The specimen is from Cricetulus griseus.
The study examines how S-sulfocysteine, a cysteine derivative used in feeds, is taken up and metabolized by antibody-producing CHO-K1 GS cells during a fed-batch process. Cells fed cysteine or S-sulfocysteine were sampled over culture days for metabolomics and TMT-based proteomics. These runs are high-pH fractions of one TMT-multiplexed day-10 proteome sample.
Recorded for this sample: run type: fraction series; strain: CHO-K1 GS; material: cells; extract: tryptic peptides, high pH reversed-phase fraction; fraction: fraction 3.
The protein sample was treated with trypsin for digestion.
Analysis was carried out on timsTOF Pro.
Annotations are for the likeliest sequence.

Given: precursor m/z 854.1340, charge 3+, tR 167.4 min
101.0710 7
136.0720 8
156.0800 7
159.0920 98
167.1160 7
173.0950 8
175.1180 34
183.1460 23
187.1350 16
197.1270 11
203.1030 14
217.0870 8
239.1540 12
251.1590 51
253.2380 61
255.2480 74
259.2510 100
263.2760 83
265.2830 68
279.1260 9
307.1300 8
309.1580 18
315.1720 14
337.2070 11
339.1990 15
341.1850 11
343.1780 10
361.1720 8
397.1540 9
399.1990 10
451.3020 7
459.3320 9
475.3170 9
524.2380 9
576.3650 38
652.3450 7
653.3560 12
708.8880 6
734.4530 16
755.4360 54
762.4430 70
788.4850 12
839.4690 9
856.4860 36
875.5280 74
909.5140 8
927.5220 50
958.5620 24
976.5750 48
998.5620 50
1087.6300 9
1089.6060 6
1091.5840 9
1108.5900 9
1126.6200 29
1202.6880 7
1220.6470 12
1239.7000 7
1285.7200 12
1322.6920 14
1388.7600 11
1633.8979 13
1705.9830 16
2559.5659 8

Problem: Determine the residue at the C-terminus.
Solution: Arginine, i.e. R.

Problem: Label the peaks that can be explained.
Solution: 101.0710 imm(Q), 159.0920 imm(W), 175.1180 y1, 339.1990 internal PLQ, 475.3170 b2, 576.3650 b3, 734.4530 a4, 755.4360 y6, 762.4430 b4, 856.4860 y7, 875.5280 b5, 909.5140 y8-H2O, 927.5220 y8, 958.5620 b6-H2O, 976.5750 b6, 998.5620 y9, 1126.6200 y10, 1220.6470 b8, 1239.7000 y11

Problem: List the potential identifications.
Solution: (+304.21)-GLTWLTEDTLQAATPLQIER - confident

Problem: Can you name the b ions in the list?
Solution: b2, b3, b4, b5, b6 and b8.

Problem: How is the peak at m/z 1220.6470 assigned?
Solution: The peak at m/z 1220.6470 comes from b8, that is, the first 8 residues (GLTWLTED), charge 1+.

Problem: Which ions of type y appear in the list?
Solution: y1, y6, y7, y8, y9, y10 and y11.